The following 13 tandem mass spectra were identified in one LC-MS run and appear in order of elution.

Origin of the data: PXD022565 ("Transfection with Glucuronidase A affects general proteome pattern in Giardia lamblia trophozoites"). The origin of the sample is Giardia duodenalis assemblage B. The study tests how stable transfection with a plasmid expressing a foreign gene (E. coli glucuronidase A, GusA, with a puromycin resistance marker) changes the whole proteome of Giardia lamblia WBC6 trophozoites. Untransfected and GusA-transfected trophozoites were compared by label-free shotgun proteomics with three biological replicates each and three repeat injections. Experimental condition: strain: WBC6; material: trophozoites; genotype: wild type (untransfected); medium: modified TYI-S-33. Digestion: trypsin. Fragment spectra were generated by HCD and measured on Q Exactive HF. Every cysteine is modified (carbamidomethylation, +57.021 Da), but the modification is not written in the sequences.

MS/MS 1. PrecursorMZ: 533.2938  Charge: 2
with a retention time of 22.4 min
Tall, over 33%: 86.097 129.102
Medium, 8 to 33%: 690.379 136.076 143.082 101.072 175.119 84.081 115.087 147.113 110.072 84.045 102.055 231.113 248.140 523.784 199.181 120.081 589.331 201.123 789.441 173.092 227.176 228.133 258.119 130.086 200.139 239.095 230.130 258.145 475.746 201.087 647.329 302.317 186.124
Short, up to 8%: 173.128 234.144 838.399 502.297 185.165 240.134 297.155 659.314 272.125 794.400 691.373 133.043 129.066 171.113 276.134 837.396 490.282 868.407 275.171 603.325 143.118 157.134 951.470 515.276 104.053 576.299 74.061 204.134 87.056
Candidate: QFVTSGGLQK selected as M+1 (99%)
Chemical formula: C47H77N13O15
Protein match: Axoneme central apparatus protein (QR46_0769, A0A132NYU0)
Residues: 450-459
Species: Giardia duodenalis
Peak annotations: 74.061 = imm(T); 84.045 = imm(Q-NH3); 84.081 = imm(K-NH3); 86.097 = imm(L/I); 101.072 = a1; 120.081 = imm(F); 129.102 = y1-H2O; 130.086 = y1-NH3; 147.113 = y1; 228.133 = int GGL; 248.140 = a2; 258.145 = y2-NH3; 275.171 = y2; 276.134 = b2; 502.297 = y5; 523.784 = parent-H2O++; 589.331 = y6; 659.314 = b7-H2O; 690.379 = y7; 789.441 = y8

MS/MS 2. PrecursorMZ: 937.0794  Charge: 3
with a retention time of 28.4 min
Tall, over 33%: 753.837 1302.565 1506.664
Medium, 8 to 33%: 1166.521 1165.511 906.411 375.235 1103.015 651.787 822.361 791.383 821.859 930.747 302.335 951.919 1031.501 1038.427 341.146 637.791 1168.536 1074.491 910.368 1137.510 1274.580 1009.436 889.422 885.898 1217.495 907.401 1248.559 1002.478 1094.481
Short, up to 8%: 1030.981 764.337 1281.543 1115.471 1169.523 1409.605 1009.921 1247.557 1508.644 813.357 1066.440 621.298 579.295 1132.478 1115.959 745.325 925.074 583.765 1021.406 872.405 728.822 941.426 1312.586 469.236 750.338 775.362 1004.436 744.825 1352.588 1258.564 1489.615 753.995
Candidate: FFQRPDDCVHPGADKQCEMDLSR selected as M+1 (99%)
Chemical formula: C117H178N36O39S3
Peak annotations: 341.146 = int PGAD; 375.235 = y3; 469.236 = int PGADK; 579.295 = b4; 583.765 = y9++; 621.298 = y5; 651.787 = b10++; 728.822 = b12++; 744.825 = y13-H2O++; 745.325 = y13-NH3++; 750.338 = y6; 753.837 = y13++; 764.337 = b13++; 791.383 = b6; 813.357 = b14-NH3++; 821.859 = b14++; 822.361 = y14++; 885.898 = b15++; 906.411 = b7; 910.368 = y7; 930.747 = parent-H2O+++; 941.426 = b16-NH3++; 951.919 = y16++; 1009.436 = y17++; 1021.406 = y8-NH3; 1038.427 = y8; 1066.440 = b8; 1094.481 = b18++; 1115.471 = y19++; 1137.510 = a9; 1165.511 = b9; 1166.521 = y9; 1217.495 = b20++; 1248.559 = y21-H2O++; 1281.543 = y10; 1302.565 = b10; 1352.588 = y11; 1409.605 = y12; 1489.615 = y13-NH3; 1506.664 = y13

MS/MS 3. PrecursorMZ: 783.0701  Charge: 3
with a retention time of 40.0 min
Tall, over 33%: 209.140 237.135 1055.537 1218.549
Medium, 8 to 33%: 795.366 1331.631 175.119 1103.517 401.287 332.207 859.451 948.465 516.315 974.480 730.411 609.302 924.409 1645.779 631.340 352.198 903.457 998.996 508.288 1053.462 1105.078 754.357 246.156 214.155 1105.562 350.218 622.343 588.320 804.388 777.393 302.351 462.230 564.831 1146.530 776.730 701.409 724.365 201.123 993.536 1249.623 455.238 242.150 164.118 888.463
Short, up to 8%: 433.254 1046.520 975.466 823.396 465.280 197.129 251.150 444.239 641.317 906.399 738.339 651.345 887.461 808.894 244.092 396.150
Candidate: HVLTHIGEKLDEDEVDDLLR selected as M+1 (99%)
Chemical formula: C101H164N28O36
Protein match: Calmodulin/ calcium-binding protein/ EF-Hand superfamily protein (QR46_4440, A0A132NND3)
Residues: 112-131
Species: Giardia duodenalis
Peak annotations: 175.119 = y1; 209.140 = a2; 237.135 = b2; 251.150 = int HI; 332.207 = b3-H2O; 350.218 = b3; 352.198 = int LTH; 401.287 = y3; 433.254 = b4-H2O; 444.239 = b8++; 465.280 = int LTHI; 508.288 = b9++; 516.315 = y4; 564.831 = b10++; 588.320 = b5; 622.343 = b11++; 631.340 = y5; 701.409 = b6; 730.411 = y6; 776.730 = parent-H2O+++; 808.894 = b14++; 823.396 = y14++; 859.451 = y7; 948.465 = y16++; 974.480 = y8; 998.996 = y17++; 1046.520 = y18-H2O++; 1055.537 = y18++; 1103.517 = y9; 1105.078 = y19++; 1218.549 = y10; 1331.631 = y11; 1645.779 = y14

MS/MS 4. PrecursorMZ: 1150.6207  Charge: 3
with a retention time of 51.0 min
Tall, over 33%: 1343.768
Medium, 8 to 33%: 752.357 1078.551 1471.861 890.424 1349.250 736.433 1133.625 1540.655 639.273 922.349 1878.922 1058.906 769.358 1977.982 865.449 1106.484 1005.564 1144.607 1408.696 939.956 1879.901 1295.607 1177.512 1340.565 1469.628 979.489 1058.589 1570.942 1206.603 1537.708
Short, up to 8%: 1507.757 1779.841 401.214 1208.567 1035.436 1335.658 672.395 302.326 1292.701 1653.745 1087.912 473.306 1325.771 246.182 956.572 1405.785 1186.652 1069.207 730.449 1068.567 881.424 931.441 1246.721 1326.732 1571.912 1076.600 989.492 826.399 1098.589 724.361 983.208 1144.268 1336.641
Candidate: TSSPEHILNVQESDLEVVKPLGAGAFGTVNLVK selected as M+1 (99%)
Chemical formula: C153H250N40O50
Protein match: mitogen-activated protein kinase kinase (QR46_3761, A0A132NQG4)
Residues: 59-91
Species: Giardia duodenalis
Peak annotations: 246.182 = y2; 473.306 = y4; 639.273 = b6; 672.395 = y14++; 724.361 = a7; 730.449 = y7; 736.433 = y15++; 752.357 = b7; 769.358 = b14++; 865.449 = b8; 881.424 = b16-H2O++; 890.424 = b16++; 931.441 = b17-NH3++; 939.956 = b17++; 956.572 = y19++; 979.489 = b9; 989.492 = b18++; 1005.564 = y10; 1058.589 = y11-H2O; 1076.600 = y11; 1078.551 = b10; 1133.625 = y12; 1144.268 = parent-H2O+++; 1144.607 = parent-NH3+++; 1206.603 = b11; 1246.721 = y13; 1292.701 = y25++; 1325.771 = y14-H2O; 1326.732 = y14-NH3; 1335.658 = b12; 1343.768 = y14; 1349.250 = y26++; 1405.785 = y27++; 1471.861 = y15; 1537.708 = b14; 1570.942 = y16; 1779.841 = b16; 1878.922 = b17; 1977.982 = b18

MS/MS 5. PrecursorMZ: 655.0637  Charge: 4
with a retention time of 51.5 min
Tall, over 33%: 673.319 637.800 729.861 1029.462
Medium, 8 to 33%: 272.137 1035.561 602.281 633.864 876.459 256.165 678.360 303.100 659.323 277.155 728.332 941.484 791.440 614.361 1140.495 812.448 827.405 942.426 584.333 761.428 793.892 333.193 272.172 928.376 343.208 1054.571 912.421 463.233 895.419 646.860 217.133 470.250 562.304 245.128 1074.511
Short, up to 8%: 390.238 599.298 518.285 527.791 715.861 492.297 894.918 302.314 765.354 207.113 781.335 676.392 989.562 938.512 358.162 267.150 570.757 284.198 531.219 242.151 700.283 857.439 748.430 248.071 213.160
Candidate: RDPARFEEMAAALQSDVEEHWK selected as M+2 (99%)
Chemical formula: C113H171N33O37S
Protein match: pyruvate dehydrogenase (NADP(+)) (QR46_1528, A0A132NWP1)
Residues: 1214-1235
Species: Giardia duodenalis
Peak annotations: 242.151 = int LQ; 256.165 = int AAL; 272.137 = b2; 333.193 = y2; 358.162 = int VEE; 470.250 = y3; 570.757 = y9-NH3++; 599.298 = y4; 602.281 = b10++; 637.800 = b11++; 673.319 = b12++; 728.332 = y5; 729.861 = b13++; 793.892 = b14++; 827.405 = y6; 894.918 = b16++; 895.419 = b16++ isotope; 942.426 = y7; 1029.462 = y8; 1140.495 = y9-NH3

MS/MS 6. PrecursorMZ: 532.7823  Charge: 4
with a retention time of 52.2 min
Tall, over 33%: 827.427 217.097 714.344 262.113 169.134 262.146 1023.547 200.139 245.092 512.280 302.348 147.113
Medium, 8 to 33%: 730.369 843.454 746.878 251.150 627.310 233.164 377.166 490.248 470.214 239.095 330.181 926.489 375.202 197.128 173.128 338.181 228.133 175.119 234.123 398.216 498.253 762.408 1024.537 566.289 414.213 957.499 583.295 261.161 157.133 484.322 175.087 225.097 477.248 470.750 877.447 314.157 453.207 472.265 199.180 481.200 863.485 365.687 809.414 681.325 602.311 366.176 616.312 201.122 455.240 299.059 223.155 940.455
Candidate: FNIFLHGFQPVLSHLDDK selected as M+1 (99%)
Chemical formula: C101H147N25O26
Peak annotations: 147.113 = y1; 234.123 = a2; 245.092 = b2-NH3; 314.157 = y5++; 338.181 = int LSH; 366.176 = int HLD; 375.202 = b3; 377.166 = y3; 398.216 = int FLH; 414.213 = y7++; 453.207 = int SHLD; 455.240 = y8-NH3++; 470.214 = int HGFQ; 481.200 = int HLDD; 490.248 = y4; 498.253 = y13+++; 512.280 = y9++; 627.310 = y5; 714.344 = y6; 746.878 = y13++; 809.414 = y7-H2O; 827.427 = y7; 926.489 = y8; 1023.547 = y9

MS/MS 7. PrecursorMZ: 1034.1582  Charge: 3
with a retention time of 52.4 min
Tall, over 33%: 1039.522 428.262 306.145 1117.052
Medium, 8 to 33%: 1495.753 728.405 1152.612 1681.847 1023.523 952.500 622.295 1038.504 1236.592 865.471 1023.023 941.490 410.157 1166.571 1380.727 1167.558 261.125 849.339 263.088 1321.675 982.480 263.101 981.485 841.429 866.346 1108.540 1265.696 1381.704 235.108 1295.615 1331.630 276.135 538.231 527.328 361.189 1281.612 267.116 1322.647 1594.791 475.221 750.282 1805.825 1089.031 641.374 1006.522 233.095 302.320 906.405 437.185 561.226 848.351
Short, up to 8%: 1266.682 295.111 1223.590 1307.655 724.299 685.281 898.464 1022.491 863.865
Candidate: AAYMTDNVGMYSLSVDDLISSHSNVPGVR selected as M+2 (98%)
Chemical formula: C132H208N36O46S2
Protein match: Kinase/ NEK / Serine/threonine protein kinase (QR46_3561, A0A132NRV7)
Residues: 357-385
Species: Giardia duodenalis
Peak annotations: 233.095 = int MT; 235.108 = int AY; 267.116 = int YM-CO; 295.111 = int YM; 306.145 = b3; 428.262 = y4; 437.185 = b4; 527.328 = y5; 538.231 = b5; 641.374 = y6; 728.405 = y7; 750.282 = b7-NH3; 841.429 = y16++; 848.351 = b8-H2O; 849.339 = b8-NH3; 865.471 = y8; 941.490 = y18++; 952.500 = y9; 1022.491 = y10-NH3; 1023.023 = y19++; 1023.523 = y19++ isotope; 1039.522 = y10; 1108.540 = y21-NH3++; 1117.052 = y21++; 1152.612 = y11; 1166.571 = y22++; 1223.590 = y23++; 1265.696 = y12; 1322.647 = y25-H2O++; 1331.630 = y25++; 1380.727 = y13; 1495.753 = y14; 1594.791 = y15; 1681.847 = y16

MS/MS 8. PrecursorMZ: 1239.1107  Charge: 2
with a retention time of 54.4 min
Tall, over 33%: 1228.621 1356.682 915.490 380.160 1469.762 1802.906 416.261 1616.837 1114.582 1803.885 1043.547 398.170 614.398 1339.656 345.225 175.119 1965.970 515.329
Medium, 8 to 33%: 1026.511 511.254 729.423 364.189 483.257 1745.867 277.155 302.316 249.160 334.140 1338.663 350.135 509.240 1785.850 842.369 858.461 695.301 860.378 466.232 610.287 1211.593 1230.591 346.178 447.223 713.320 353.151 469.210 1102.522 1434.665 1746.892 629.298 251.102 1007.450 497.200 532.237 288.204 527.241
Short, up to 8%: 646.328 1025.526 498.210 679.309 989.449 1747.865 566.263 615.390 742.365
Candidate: FSYLYGEFLQNAQGEDVVAGIR selected as M+1 (99%)
Chemical formula: C113H166N28O35
Protein match: Pyruvate, phosphate dikinase (QR46_0698, A0A132NZX6)
Residues: 273-294
Species: Giardia duodenalis
Peak annotations: 175.119 = y1; 249.160 = int YL-CO; 251.102 = int SY; 277.155 = int YL; 288.204 = y2; 334.140 = int GEF; 345.225 = y3; 346.178 = int SYL-H2O; 350.135 = int YGE; 364.189 = int SYL; 380.160 = b3-H2O; 398.170 = b3; 416.261 = y4; 447.223 = int GEFL; 483.257 = a4; 497.200 = int YGEF; 511.254 = b4; 515.329 = y5; 614.398 = y6; 713.320 = b6-H2O; 729.423 = y7; 842.369 = b7-H2O; 858.461 = y8; 860.378 = b7; 915.490 = y9; 989.449 = b8-H2O; 1007.450 = b8; 1025.526 = y10-H2O; 1026.511 = y10-NH3; 1043.547 = y10; 1102.522 = b9-H2O; 1114.582 = y11; 1211.593 = y12-NH3; 1228.621 = y12; 1230.591 = b10-H2O; 1338.663 = y13-H2O; 1339.656 = y13-NH3; 1356.682 = y13; 1469.762 = y14; 1616.837 = y15; 1745.867 = y16; 1802.906 = y17; 1965.970 = y18

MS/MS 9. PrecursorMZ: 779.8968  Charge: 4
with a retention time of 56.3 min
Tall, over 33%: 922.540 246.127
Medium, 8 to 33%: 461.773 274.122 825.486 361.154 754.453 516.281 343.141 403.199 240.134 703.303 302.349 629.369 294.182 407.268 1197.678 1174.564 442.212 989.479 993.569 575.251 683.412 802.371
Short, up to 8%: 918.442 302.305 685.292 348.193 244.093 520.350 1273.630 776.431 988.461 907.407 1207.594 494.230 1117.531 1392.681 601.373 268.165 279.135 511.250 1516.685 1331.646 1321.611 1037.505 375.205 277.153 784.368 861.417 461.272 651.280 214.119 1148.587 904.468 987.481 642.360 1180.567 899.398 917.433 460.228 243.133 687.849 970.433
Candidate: CLSVDQVNAANSGHPGTPIGFAPAAYILFK selected as M+1 (95%)
Chemical formula: C141H215N37O41S
Protein match: Transketolase (QR46_3322, A0A132NRR6)
Residues: 15-44
Species: Giardia duodenalis
Peak annotations: 214.119 = int VN; 240.134 = int APA; 244.093 = int DQ; 246.127 = a2; 268.165 = int PIG; 274.122 = b2; 277.153 = y2-NH3; 294.182 = y2; 343.141 = b3-H2O; 348.193 = int AYI; 361.154 = b3; 403.199 = int PAAY; 407.268 = y3; 442.212 = b4-H2O; 460.228 = b4; 461.272 = int AYIL; 461.773 = y8++; 516.281 = int PAAYI; 520.350 = y4; 575.251 = b5; 629.369 = int PAAYIL; 683.412 = y5; 685.292 = b6-H2O; 703.303 = b6; 754.453 = y6; 784.368 = b7-H2O; 802.371 = b7; 825.486 = y7; 899.398 = b8-NH3; 922.540 = y8; 970.433 = b9-NH3; 988.461 = b20++; 993.569 = y9; 1148.587 = y23-H2O++; 1197.678 = y11

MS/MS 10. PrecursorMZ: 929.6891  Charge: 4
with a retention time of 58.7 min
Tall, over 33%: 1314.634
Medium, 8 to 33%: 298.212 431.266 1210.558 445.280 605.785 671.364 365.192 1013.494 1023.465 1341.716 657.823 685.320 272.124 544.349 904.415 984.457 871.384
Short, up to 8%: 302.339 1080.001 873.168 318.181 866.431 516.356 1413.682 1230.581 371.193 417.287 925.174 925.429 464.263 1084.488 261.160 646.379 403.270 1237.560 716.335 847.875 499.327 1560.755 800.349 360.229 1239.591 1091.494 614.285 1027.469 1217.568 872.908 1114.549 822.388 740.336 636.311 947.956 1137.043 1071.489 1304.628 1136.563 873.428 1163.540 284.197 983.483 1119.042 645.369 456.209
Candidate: INHVGDWGTQFGMLITHLTDMHPEIADAAAHCR selected as M+1 (98%)
Chemical formula: C161H244N48O48S3
Peak annotations: 272.124 = y4++; 365.192 = b3; 371.193 = int IADA; 464.263 = b4; 605.785 = y11++; 614.285 = y5; 636.311 = b6; 685.320 = y6; 800.349 = y7; 822.388 = b7; 847.875 = y15++; 871.384 = y8; 904.415 = y16++; 925.174 = parent-NH3++++; 925.429 = parent-NH3++++ isotope; 984.457 = y9; 1023.465 = y18++; 1071.489 = y19-NH3++; 1080.001 = y19++; 1084.488 = y29+++; 1091.494 = b10-NH3; 1119.042 = b20++; 1136.563 = y20++; 1210.558 = y11; 1230.581 = y22++; 1237.560 = b11-H2O; 1413.682 = b25-H2O++

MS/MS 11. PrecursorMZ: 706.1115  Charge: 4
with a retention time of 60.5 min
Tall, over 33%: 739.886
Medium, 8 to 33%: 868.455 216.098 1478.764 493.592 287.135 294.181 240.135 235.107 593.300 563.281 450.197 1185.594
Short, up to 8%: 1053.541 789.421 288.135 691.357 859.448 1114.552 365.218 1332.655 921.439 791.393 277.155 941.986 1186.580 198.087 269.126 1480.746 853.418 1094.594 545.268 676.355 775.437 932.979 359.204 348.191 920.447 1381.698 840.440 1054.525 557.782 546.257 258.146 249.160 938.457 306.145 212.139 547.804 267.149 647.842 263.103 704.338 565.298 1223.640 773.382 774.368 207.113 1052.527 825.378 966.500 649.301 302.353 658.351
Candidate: NTAYLIDFFGTVPSAEYRPIAEAFK selected as M+1 (99%)
Chemical formula: C133H194N30O38
Protein match: Putative annexin repeat protein (QR46_3708, A0A132NQN7)
Residues: 185-209
Species: Giardia duodenalis
Peak annotations: 198.087 = b2-H2O; 207.113 = int AY-CO; 216.098 = b2; 235.107 = int AY; 240.135 = int GTV-H2O; 258.146 = int GTV; 263.103 = int DF; 269.126 = b3-H2O; 277.155 = y2-NH3; 287.135 = b3; 288.135 = int FGT-H2O; 294.181 = y2; 306.145 = int FGT; 348.191 = y3-NH3; 365.218 = y3; 450.197 = b4; 493.592 = y13+++; 545.268 = b5-H2O; 546.257 = b5-NH3; 547.804 = y9++; 563.281 = b5; 565.298 = y5; 647.842 = y11++; 658.351 = b6-H2O; 691.357 = y12++; 704.338 = int PSAEYR; 739.886 = y13++; 773.382 = b7-H2O; 774.368 = b7-NH3; 775.437 = y7; 789.421 = y14++; 791.393 = b7; 859.448 = y16-H2O++; 868.455 = y16++; 920.447 = b8-H2O; 921.439 = b8-NH3; 932.979 = y17-H2O++; 938.457 = b8; 941.986 = y17++; 1094.594 = y9; 1223.640 = y10; 1381.698 = y12; 1478.764 = y13

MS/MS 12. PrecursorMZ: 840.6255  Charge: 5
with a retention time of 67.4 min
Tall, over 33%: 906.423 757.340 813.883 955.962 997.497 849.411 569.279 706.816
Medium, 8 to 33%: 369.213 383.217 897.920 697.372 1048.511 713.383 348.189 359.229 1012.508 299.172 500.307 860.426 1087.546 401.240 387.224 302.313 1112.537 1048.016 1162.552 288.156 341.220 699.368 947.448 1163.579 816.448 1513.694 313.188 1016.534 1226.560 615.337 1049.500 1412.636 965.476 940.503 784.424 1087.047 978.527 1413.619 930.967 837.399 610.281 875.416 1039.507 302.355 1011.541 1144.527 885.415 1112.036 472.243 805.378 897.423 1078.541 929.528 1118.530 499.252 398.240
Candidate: VSSILDFDDGLVQKVDELQALVNALTGENDHYKGEHAR selected as M+3 (98%)
Chemical formula: C182H287N51O63
Peak annotations: 288.156 = int SSI; 299.172 = int NAL; 313.188 = int LQA; 341.220 = int LVQ; 359.229 = a4; 369.213 = b4-H2O; 383.217 = y3; 387.224 = b4; 398.240 = int GLVQ; 401.240 = int SSIL; 472.243 = int KVDE; 499.252 = y8++; 500.307 = b5; 569.279 = y5; 615.337 = b6; 697.372 = y6; 706.816 = y12++; 757.340 = y13++; 805.378 = y14-NH3++; 813.883 = y14++; 849.411 = y15++; 860.426 = y7; 897.423 = y16-H2O++; 897.920 = y16-NH3++; 906.423 = y16++; 930.967 = b17++; 947.448 = y17-NH3++; 955.962 = y17++; 997.497 = y8; 1012.508 = y18++; 1039.507 = y19-NH3++; 1048.016 = y19++; 1048.511 = y19++ isotope; 1078.541 = b20-NH3++; 1087.047 = b20++; 1087.546 = b20++ isotope; 1112.036 = y20++; 1112.537 = y9; 1162.552 = b11; 1226.560 = y10; 1412.636 = y12; 1513.694 = y13

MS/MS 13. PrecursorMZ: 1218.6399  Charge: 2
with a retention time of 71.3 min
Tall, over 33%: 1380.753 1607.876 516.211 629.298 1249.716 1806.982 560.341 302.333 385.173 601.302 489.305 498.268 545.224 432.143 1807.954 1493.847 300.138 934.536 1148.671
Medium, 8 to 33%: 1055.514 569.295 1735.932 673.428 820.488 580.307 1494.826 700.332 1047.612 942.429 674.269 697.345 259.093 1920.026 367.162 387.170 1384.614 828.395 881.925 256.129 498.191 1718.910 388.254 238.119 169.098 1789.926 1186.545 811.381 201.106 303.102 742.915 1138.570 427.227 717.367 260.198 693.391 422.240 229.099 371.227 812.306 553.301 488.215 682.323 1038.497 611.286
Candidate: MPASEIAQNIMTTLNFLATQLK selected as M+1 (99%)
Chemical formula: C107H179N27O33S2
Peak annotations: 169.098 = int PA; 201.106 = a2; 229.099 = b2; 238.119 = int PAS-H2O; 256.129 = int PAS; 260.198 = y2; 300.138 = b3; 371.227 = y3-NH3; 385.173 = int PASE; 387.170 = b4; 388.254 = y3; 427.227 = int IAQN; 488.215 = a5; 489.305 = y4; 516.211 = b5; 560.341 = y5; 569.295 = int PASEIA; 601.302 = a6; 611.286 = b6-H2O; 629.298 = b6; 673.428 = y6; 682.323 = b7-H2O; 700.332 = b7; 811.381 = b8-NH3; 820.488 = y7; 828.395 = b8; 934.536 = y8; 942.429 = b9; 1038.497 = b10-NH3; 1047.612 = y9; 1055.514 = b10; 1148.671 = y10; 1186.545 = b11; 1249.716 = y11; 1380.753 = y12; 1493.847 = y13; 1607.876 = y14; 1718.910 = y15-NH3; 1735.932 = y15; 1789.926 = y16-NH3; 1806.982 = y16; 1920.026 = y17